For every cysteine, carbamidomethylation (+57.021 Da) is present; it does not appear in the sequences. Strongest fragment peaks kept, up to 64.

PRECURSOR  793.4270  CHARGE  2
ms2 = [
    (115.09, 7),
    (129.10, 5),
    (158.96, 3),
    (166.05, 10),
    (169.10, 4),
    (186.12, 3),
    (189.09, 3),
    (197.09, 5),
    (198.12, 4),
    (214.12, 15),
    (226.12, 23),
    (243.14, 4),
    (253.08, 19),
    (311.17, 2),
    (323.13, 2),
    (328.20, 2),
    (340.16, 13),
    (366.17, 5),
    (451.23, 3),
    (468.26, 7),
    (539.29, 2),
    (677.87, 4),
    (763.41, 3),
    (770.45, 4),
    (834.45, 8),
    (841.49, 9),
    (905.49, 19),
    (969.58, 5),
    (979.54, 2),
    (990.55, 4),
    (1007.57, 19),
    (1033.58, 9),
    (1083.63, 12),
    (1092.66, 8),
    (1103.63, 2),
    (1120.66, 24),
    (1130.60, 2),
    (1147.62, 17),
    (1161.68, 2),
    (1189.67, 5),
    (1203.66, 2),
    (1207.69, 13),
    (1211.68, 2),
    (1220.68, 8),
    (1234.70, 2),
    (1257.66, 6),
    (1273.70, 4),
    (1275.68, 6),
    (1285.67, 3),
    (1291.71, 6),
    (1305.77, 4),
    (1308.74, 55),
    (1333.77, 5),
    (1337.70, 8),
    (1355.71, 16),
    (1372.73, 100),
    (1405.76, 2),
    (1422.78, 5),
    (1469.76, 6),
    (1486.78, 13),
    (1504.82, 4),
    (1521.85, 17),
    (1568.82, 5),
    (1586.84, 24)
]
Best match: VNPQNKAARLQISM(ox) (99%)
Chemical formula: C66H116N22O21S
Calculated monoisotopic mass: 1584.8406 Da
Mass error: -0.7 ppm
Source protein: Peptidyl-prolyl cis-trans isomerase FKBP5 (FKBP5, Q13451)
Organism: Homo sapiens
Neutral mass: 1584.839 Da
Termini: one end was not made by the enzyme
Ion assignments: y1 (166.05) | a2 (186.12) | y2-CH4SO (189.09) | b2-NH3 (197.09) | internal PQ-CO (198.12) | b2 (214.12) | internal PQ (226.12) | internal NK (243.14) | y2 (253.08) | b3 (311.17) | internal NPQ (340.16) | y3 (366.17) | internal PQNK (468.26) | internal PQNKA (539.29) | y12-H2O 2+ (677.87) | y6 (763.41) | y7-CH4SO (770.45) | y7 (834.45) | y8-CH4SO (841.49) | y8 (905.49) | y9-CH4SO (969.58) | b9 (979.54) | y9 (1033.58) | y10-CH4SO (1083.63) | y10-NH3 (1130.60) | y10 (1147.62) | b11-NH3 (1203.66) | y11-CH4SO (1211.68) | b11 (1220.68) | y11-H2O (1257.66) | y11 (1275.68) | a12 (1305.77) | y12-CH4SO (1308.74) | b12 (1333.77) | y12-NH3 (1355.71) | y12 (1372.73) | y13-CH4SO (1422.78) | y13-NH3 (1469.76) | y13 (1486.78)

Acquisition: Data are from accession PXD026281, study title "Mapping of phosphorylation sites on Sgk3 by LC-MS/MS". Sample organism: Homo sapiens. Experimental condition: strain: HEK 293T cells (expression host); material: purified recombinant Sgk3 protein; extract: GluC digest. The digestion used Glu-C. Tandem mass spectra were obtained on Q Exactive. Fragment m/z values are singly charged equivalents where a charge could be assigned, and as recorded otherwise.